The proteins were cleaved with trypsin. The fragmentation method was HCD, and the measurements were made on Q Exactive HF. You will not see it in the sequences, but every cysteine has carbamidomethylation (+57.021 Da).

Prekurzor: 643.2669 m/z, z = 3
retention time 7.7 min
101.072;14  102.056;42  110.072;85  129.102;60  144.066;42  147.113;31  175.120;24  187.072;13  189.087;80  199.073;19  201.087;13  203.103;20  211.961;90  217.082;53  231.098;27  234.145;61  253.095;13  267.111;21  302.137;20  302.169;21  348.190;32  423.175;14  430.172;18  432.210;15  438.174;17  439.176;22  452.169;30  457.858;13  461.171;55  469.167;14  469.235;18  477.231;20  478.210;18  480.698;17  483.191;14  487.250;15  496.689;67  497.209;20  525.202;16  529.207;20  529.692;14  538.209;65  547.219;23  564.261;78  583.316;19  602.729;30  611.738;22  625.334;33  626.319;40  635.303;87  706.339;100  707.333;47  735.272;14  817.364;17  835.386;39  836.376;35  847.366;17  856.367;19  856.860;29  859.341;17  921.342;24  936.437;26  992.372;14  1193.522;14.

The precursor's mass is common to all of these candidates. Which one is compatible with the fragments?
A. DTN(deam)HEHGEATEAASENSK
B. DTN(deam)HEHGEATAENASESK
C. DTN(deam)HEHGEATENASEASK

(A)

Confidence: fairly confident
Assignments:
147.11 → y1+
234.15 → y2+
348.19 → y3+
477.23 → y4+
564.26 → y5+
635.30 → y6+
706.34 → y7+
835.39 → y8+
936.44 → y9+
1193.52 → y12+
856.37 → y16++
217.08 → b2+
469.17 → b4+
735.27 → b6+
921.34 → b8+
461.17 → b8++
992.37 → b9+
496.69 → b9++
547.22 → b10++
611.74 → b11++
129.10 → y1-H2O+
817.36 → y8-H2O+
847.37 → y16-H2O++
199.07 → b2-H2O+
452.17 → b8-H2O++
538.21 → b10-H2O++
602.73 → b11-H2O++
189.09 → a2+
187.07 → int. GE
201.09 → int. EA
203.10 → int. TE-CO
231.10 → int. TE
253.10 → int. N(deam)H
267.11 → int. HE
302.14 → int. EAT
102.06 → Imm-E
110.07 → Imm-H